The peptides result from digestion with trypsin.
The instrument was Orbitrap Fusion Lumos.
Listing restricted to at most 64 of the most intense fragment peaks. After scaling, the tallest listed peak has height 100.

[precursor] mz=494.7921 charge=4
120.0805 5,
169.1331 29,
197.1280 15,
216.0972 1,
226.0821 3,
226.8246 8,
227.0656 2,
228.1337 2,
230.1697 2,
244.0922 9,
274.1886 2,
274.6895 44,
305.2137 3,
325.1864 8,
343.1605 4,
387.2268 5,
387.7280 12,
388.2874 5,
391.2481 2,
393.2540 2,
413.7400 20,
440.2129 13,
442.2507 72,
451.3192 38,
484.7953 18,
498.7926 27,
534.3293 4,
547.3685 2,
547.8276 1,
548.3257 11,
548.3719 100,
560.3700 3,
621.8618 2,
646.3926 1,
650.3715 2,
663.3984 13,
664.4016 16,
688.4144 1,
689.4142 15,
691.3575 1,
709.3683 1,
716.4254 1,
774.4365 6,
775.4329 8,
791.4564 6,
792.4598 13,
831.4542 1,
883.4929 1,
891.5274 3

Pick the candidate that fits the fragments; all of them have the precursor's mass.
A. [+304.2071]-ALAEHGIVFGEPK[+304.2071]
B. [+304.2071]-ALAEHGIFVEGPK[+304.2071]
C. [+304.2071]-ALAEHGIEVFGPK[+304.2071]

Candidate A, [+304.2071]-ALAEHGIVFGEPK[+304.2071].

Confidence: confident, 99%
Peak assignments: {"120.0805": "immonium F", "274.6895": "y2++", "305.2137": "tag ion", "413.7400": "b5++", "442.2507": "b6++", "451.3192": "y1+", "498.7926": "b7++", "548.3257": "b8++", "548.3719": "y2+", "560.3700": "b3+", "621.8618": "b9++", "650.3715": "b10++", "689.4142": "b4+", "716.4254": "y4-H2O+", "883.4929": "b6+"}